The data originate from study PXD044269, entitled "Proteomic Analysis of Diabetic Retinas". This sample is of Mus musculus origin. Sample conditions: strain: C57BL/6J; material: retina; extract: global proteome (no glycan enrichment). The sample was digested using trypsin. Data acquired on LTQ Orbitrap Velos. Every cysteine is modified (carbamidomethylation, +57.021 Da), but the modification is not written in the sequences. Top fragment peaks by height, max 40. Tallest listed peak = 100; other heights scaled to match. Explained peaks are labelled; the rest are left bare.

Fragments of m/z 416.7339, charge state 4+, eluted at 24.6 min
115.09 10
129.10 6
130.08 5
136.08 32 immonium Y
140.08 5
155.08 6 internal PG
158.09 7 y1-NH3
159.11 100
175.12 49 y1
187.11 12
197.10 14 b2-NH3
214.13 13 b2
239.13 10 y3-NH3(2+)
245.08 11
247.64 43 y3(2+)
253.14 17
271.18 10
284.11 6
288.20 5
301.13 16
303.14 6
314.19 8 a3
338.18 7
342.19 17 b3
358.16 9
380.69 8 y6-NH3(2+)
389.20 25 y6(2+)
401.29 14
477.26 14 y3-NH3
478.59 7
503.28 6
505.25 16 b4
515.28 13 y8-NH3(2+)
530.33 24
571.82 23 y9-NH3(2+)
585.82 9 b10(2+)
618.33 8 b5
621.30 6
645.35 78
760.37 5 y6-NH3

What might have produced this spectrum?
GRQYLLRPGEYRR
Estimated probability: 0.99
Runners-up: none

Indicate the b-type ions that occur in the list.
b2, b3, b4, b5 and b10.